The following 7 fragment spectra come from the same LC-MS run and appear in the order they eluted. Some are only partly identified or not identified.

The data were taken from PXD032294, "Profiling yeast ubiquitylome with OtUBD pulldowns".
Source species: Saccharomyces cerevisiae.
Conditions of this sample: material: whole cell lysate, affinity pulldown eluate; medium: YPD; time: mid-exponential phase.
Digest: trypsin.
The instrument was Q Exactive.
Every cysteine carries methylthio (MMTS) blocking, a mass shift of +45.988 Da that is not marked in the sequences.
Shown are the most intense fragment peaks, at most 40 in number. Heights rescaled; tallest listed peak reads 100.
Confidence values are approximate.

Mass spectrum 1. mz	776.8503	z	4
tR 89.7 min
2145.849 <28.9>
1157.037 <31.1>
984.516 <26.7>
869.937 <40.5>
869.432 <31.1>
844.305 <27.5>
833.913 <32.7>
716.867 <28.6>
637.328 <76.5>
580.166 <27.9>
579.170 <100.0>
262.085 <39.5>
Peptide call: NM(ox)DSDPVSFNNEAAYSIHNDKTPYTTR as its M+1 isotope
Certainty: tentative
Close rivals: none
Assigned peaks: 262.085 is b(2), 579.170 is b(5), 637.328 is y(5), 716.867 is y(12)(2+), 833.913 is y(14)(2+), 844.305 is b(8)-18, 869.432 is y(15)(2+), 869.937 is y(15)(2+) iso1

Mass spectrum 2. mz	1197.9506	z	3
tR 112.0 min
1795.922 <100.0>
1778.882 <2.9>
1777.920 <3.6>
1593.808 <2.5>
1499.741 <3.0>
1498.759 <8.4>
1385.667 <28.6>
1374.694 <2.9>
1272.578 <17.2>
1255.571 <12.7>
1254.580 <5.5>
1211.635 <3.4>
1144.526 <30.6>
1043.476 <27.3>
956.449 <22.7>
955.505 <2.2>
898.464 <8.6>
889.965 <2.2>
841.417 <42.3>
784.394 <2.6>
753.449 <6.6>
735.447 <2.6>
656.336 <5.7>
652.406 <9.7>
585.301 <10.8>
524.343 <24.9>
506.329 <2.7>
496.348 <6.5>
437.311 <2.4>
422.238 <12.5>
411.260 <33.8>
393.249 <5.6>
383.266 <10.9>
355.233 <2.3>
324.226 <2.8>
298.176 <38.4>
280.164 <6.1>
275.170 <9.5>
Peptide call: unknown

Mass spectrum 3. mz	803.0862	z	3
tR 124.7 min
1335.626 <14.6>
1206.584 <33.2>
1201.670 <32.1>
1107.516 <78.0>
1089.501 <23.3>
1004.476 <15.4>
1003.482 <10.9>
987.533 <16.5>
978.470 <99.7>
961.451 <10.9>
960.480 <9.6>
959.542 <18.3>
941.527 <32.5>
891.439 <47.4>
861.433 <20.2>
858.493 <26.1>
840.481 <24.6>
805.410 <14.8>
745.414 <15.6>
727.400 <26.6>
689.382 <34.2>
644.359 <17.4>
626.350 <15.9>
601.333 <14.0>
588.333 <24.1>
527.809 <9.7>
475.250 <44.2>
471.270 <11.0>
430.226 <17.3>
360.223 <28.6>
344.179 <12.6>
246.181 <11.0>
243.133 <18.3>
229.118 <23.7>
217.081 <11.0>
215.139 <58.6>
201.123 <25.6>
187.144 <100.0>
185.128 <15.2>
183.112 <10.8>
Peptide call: W(kyn)STFAPNERLITEQLYVHAK
Certainty: doubtful
Close rivals: none
Assigned peaks: 201.123 is y(2)-17, 601.333 is y(10)(2+), 727.400 is y(12)-17(2+), 858.493 is y(7), 941.527 is y(16)(2+), 987.533 is y(8), 1201.670 is y(10), 1206.584 is b(10)

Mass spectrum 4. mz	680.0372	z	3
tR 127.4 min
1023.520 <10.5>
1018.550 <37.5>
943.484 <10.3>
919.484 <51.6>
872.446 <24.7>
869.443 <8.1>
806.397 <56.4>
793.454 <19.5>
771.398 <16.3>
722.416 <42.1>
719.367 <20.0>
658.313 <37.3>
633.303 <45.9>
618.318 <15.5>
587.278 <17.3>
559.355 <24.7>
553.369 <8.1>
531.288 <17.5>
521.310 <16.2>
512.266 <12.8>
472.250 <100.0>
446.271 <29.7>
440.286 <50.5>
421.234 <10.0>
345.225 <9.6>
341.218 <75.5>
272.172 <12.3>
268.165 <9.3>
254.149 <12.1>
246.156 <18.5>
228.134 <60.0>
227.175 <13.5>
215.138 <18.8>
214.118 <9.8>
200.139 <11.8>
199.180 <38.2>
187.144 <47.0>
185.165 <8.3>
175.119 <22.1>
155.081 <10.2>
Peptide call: unknown

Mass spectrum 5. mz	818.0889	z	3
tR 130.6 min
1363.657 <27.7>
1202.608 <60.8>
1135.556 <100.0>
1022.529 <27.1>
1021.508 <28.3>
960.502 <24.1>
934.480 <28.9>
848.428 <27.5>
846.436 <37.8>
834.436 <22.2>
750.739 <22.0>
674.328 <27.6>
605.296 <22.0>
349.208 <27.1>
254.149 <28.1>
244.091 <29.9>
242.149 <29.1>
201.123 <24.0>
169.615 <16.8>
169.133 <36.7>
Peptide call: TKDM(ox)LQLIQDINSTENQLTTK as its M+2 isotope
Certainty: fairly confident
Close rivals: none
Assigned peaks: 242.149 is int LQ, 244.091 is int QD, 349.208 is y(3), 605.296 is b(5), 846.436 is b(7), 934.480 is y(8), 1021.508 is y(9), 1135.556 is y(10), 1202.608 is b(10), 1363.657 is y(12)

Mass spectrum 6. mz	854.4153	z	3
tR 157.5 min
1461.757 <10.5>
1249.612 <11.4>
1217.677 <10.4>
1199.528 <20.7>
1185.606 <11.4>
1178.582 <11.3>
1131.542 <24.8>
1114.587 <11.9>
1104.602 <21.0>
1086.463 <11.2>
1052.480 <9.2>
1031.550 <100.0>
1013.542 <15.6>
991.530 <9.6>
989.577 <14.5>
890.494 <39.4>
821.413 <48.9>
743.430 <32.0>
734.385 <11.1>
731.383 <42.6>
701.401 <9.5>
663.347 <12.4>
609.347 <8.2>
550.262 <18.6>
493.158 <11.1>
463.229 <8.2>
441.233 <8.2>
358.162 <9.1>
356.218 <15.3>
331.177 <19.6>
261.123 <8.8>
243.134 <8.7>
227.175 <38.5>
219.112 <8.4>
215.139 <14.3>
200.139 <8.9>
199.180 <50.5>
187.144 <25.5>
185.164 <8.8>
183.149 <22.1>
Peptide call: LIEFGFTDEMIAM(diox)PISALSGGW(ox)K
Certainty: tentative
Close rivals: none
Assigned peaks: 199.180 is a(2), 215.139 is int IE-28, 227.175 is b(2), 243.134 is int IE, 331.177 is y(2)-18, 356.218 is b(3), 463.229 is y(4), 550.262 is y(5), 663.347 is y(6), 734.385 is y(7), 821.413 is y(8), 1013.542 is y(10)-18, 1031.550 is y(10), 1052.480 is b(9)

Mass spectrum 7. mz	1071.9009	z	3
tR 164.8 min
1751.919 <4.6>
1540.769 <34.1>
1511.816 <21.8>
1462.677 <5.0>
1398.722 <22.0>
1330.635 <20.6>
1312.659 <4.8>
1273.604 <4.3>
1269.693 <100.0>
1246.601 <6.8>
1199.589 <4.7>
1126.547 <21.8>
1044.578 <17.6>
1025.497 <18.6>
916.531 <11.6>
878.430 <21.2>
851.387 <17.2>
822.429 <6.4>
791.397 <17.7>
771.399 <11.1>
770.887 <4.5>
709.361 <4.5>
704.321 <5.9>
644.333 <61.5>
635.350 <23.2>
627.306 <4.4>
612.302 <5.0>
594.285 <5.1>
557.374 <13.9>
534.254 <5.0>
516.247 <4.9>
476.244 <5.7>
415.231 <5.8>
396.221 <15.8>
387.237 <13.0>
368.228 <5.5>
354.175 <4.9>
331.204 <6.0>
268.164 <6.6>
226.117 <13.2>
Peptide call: ISVSM(ox)PSIEVGTIGGGTVLEPQGAMLDLLGVR as its M+1 isotope
Certainty: fairly confident
Close rivals: none
Assigned peaks: 226.117 is int PQ, 331.204 is y(3), 354.175 is int PQGA, 516.247 is b(5)-18, 534.254 is b(5), 557.374 is y(5), 635.350 is y(12)(2+), 916.531 is y(8), 1044.578 is y(10), 1199.589 is b(12)-18, 1269.693 is y(12), 1312.659 is b(13)-18, 1398.722 is y(13), 1511.816 is y(14), 1751.919 is y(17)-17